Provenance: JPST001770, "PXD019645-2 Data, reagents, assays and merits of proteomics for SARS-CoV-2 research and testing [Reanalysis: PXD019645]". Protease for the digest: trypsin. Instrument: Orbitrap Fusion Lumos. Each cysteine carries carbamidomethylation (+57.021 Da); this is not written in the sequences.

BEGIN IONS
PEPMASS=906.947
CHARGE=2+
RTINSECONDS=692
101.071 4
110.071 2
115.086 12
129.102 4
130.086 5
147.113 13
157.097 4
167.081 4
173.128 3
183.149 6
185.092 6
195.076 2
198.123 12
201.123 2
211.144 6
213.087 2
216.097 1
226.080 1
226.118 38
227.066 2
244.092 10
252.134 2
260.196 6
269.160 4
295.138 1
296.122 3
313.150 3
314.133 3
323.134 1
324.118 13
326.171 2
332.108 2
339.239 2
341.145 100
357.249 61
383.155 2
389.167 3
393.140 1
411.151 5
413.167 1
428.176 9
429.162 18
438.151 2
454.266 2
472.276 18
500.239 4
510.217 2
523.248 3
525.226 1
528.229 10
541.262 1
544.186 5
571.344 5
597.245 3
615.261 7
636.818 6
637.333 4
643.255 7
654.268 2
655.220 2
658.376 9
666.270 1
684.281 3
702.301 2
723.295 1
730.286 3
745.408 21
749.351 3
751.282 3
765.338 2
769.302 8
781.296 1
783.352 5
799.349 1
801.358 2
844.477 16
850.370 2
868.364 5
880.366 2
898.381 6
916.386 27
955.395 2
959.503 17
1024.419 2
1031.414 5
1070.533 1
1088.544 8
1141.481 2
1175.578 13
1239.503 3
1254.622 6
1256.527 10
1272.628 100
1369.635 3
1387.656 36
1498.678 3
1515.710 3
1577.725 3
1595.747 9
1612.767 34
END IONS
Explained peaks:
y1 +K: 147.113
y2 +L: 260.196
y3 +P: 357.249
y4 +D: 472.276
y5 +V: 571.344
y6 +S: 658.376
y7 +S: 745.408
y8 +V: 844.477
y9 +D: 959.503
y10 +E: 1088.544
y11 +S: 1175.578
y12 +P: 1272.628
y12(2+): 636.818
y13 +D: 1387.656
y14 +Q: 1515.710
y15 +P: 1612.767
b2 +LS: 201.123
b5 +PQD: 541.262
y1-H2O: 129.102
y1-NH3: 130.086
y3-H2O: 339.239
y4-H2O: 454.266
y10-H2O: 1070.533
y12-H2O: 1254.622
y13-H2O: 1369.635
y14-NH3: 1498.678
y14-H2O(2+): 749.351
y15-NH3: 1595.747
b5-H2O: 523.248
a2: 173.128
int(SP-CO): 157.097
int(SP-H2O): 167.081
int(PL-CO): 183.149
int(SP): 185.092
int(PQ-CO): 198.123
int(PL): 211.144
int(DP): 213.087
int(QD-CO): 216.097
int(PQ): 226.118
int(QD): 244.092
int(SPQ-H2O): 295.138
int(PSE-H2O): 296.122
int(SPQ): 313.150
int(PSE): 314.133
int(DPL): 326.171
int(SED): 332.108
int(PQD): 341.145
int(DVSS): 389.167
int(SPQD): 428.176
int(DPSE): 429.162
int(PQDPS): 525.226
int(PSEDV): 528.229
int(PSEDVS): 615.261
int(PQDPSE): 654.268
Imm-Q: 101.071
Likeliest peptide: LSPQDPSEDVSSVDPLK
Reliability: 0.99
Other contenders: none close
Theoretical neutral mass: 1811.8789 Da
Explained intensity: 79%
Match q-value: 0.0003